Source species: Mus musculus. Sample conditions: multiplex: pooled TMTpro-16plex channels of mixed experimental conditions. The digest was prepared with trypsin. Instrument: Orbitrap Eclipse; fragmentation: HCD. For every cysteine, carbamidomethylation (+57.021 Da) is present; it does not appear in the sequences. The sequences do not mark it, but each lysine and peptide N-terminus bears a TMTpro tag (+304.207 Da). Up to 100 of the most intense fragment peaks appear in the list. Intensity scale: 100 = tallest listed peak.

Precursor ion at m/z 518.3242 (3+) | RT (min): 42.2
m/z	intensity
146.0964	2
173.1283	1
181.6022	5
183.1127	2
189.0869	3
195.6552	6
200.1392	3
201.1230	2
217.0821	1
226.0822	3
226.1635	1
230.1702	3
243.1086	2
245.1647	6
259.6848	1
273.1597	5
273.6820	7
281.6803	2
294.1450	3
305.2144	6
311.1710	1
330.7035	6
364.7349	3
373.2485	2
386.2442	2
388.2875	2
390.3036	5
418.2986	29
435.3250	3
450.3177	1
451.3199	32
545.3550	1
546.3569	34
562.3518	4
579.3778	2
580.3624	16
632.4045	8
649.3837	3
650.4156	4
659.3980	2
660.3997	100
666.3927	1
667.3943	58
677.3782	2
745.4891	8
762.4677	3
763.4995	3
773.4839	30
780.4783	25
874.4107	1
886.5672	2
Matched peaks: int. LS-CO at 173.13 | int. LS-H2O at 183.11 | int. SE-CO at 189.09 | int. LS at 201.12 | int. SE at 217.08 | y(1)^2+ at 226.16 | int. QN at 243.11 | y(2)-H2O^2+ at 281.68 | tag ion at 305.21 | a(1) at 390.30 | b(1) at 418.30 | y(1) at 451.32 | b(2) at 546.36 | y(2)-H2O at 562.35 | y(2) at 580.36 | a(3) at 632.40 | y(3)-H2O at 649.38 | b(3) at 660.40 | y(3) at 667.39 | a(4) at 745.49 | y(4)-H2O at 762.47 | b(4) at 773.48 | y(4) at 780.48 | b(5) at 886.57
Sequences that fit:
- IQNILSEK: secure
Modified residues: only the fixed ones | Calculated mass: 1551.9481 Da | Mass error: +1.7 ppm | Explained intensity: 82% | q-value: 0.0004 | Protein match: Serum paraoxonase/arylesterase 2 (Pon2, Q62086) | Position in protein: 306-313